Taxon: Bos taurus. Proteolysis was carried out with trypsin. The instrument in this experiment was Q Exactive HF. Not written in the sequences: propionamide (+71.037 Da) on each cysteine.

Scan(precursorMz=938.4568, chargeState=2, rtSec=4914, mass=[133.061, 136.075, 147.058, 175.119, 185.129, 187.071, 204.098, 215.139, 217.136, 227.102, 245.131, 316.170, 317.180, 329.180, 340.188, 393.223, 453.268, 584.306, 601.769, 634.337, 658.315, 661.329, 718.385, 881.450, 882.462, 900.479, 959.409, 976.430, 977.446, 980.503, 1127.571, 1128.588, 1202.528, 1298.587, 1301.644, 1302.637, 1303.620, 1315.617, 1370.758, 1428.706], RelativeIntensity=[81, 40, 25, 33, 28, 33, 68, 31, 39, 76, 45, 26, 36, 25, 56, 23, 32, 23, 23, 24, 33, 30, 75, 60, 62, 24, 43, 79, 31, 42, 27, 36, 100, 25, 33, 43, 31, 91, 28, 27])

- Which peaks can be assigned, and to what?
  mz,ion
133.061,y1
204.098,y2
317.180,y3
900.479,y8
215.139,b2
329.180,b3
661.329,b6
976.430,b9
1202.528,b11
1315.617,b12
1428.706,b13
187.071,y2-NH3
882.462,y8-H2O
959.409,b9-NH3
1298.587,b12-NH3
185.129,internal LA
217.136,internal LM-CO
227.102,internal EP
245.131,internal LM
316.170,internal MLA
340.188,internal PEL
453.268,internal PELL
584.306,internal PELLM

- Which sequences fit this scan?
  TLNFNAEGEPELLMLAN (very high, 99%)

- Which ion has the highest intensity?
  Ion b11 is the peak at m/z 1202.528: the first 11 residues (TLNFNAEGEPE), charge 1+.